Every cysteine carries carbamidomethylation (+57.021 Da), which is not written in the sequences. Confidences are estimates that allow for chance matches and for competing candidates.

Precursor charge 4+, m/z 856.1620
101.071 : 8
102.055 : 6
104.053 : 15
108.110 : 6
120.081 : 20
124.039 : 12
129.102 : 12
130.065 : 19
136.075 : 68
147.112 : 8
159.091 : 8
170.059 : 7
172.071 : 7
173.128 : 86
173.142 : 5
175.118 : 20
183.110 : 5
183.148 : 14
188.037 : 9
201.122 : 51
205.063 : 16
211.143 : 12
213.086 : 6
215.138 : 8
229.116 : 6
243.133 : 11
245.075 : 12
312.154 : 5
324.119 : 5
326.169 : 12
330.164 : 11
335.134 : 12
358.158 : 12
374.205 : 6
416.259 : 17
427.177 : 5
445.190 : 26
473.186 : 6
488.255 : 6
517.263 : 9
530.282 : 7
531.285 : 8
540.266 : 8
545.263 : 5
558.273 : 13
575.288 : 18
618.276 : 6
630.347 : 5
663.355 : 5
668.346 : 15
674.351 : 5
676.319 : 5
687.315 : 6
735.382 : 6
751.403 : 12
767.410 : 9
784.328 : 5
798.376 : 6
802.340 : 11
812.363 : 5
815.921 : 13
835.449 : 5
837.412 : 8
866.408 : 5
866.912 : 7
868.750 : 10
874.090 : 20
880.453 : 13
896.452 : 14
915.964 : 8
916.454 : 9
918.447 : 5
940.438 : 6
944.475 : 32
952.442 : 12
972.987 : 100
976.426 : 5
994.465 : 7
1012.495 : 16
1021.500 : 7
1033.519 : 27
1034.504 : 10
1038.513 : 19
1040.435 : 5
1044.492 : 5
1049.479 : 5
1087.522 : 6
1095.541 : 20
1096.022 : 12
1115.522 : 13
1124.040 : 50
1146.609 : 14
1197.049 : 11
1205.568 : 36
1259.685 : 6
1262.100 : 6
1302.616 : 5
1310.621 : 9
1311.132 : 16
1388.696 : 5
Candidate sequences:
1) SIEDIEDPLYGNMGGAEELELLHEVHDQIR 99%
Modified residues: none
Precursor mass error: +1.3 ppm
Share of listed intensity explained: 74%
Bonds covered: 26 of 29
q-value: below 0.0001
Observed mass: 3420.619 Da
Order not fixed by the main ion series: S1-I2, L19-E20, Q28-I29
Peak labels:
mz,ion
972.987,y_17++
173.128,a_2
136.075,Imm-Y
201.122,b_2
1124.040,y_20++
1205.568,y_21++
944.475,y_16++
1033.519,y_8
445.190,b_4
874.090,y_23+++
175.118,y_1
1095.541,y_19++
1038.513,y_18++
416.259,y_3
1311.132,y_23++ iso1
104.053,Imm-M
668.346,y_5
1146.609,y_9
183.148,int(PL-CO)
896.452,y_7
558.273,b_5
880.453,y_14++
1115.522,y_20-NH3++
815.921,y_13++
751.403,y_12++
211.143,int(PL)
326.169,int(DPL)
335.134,int(YGN)
358.158,int(IED)
245.075,int(ED)
1197.049,y_21-NH3++
243.133,int(IE)
802.340,b_7
330.164,b_3
517.263,y_8++
1310.621,y_23++
767.410,y_6
531.285,y_4
215.138,int(IE-CO)
540.266,b_5-H2O
101.071,Imm-Q
915.964,y_15++
530.282,a_5
172.071,int(GN)
994.465,b_9-H2O
374.205,int(PLY)
1262.100,y_22++
229.116,int(DI)
1259.685,y_10
473.186,int(DIED)
213.086,int(DP)
687.315,b_6
102.055,Imm-E
630.347,y_10++
784.328,b_7-H2O
427.177,b_4-H2O
312.154,b_3-H2O
183.110,b_2-H2O

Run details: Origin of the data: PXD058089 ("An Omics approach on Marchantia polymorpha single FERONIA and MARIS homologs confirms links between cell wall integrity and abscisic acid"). The specimen is from Marchantia polymorpha. Sample details: run type: fraction series; material: thallus with rhizoids; pooled conditions: Tak-1, Tak-2, Mpfer-1, Mpmri-1; extract: strong cation exchange fractionation; fraction: SCX fraction 8. Digest: trypsin. Mass spectrometer: Q Exactive Plus. Fragmentation method: HCD.